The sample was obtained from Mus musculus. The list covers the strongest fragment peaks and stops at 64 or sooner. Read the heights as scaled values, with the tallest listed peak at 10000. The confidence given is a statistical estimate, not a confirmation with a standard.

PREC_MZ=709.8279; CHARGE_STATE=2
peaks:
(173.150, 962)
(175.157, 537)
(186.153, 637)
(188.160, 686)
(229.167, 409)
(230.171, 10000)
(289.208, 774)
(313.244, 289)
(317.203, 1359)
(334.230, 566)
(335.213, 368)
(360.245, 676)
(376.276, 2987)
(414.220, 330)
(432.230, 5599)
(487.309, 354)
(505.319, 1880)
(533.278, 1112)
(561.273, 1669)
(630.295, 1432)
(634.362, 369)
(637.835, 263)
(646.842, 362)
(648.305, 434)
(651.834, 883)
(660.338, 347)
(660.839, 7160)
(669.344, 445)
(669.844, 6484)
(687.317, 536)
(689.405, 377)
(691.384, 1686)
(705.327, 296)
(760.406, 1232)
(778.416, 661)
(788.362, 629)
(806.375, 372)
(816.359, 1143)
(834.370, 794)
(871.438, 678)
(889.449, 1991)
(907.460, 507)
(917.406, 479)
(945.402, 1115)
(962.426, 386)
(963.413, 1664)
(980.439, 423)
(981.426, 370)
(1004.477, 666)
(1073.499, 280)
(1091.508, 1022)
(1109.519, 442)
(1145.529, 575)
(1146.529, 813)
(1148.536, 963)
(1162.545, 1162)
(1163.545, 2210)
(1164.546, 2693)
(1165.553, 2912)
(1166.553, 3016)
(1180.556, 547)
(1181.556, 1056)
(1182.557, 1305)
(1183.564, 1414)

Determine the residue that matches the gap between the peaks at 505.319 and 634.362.
Measured gap 129.043 versus residue mass 129.043: a match to glutamate (E).

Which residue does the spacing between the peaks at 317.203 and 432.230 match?
Spacing 115.027 -> aspartate (D), residue mass 115.027.

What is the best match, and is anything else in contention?
  (+229.16)-SDES(+79.97)GEEK(+229.16) [firm, 99%]

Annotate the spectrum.
ion	m/z
whole tag	230.171
a1	289.208
b1	317.203
y1	376.276
b2-H2O	414.220
b2	432.230
y2-H2O	487.309
y2	505.319
a3	533.278
b3	561.273
b4-H3PO4	630.295
y3	634.362
parent-H3PO4(2+)	660.839
b5-H3PO4	687.317
y4	691.384
y5-H3PO4	760.406
b6-H3PO4	816.359
y6-H3PO4	889.449
b7-H3PO4	945.402
y7-H3PO4	1004.477

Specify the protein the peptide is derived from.
La-related protein 1 (Larp1, Q6ZQ58), residues 198 to 205.

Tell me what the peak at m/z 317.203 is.
The peak at m/z 317.203 belongs to b1, i.e. the first residue (S), charge 1+.

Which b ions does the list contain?
b1, b2 and b3.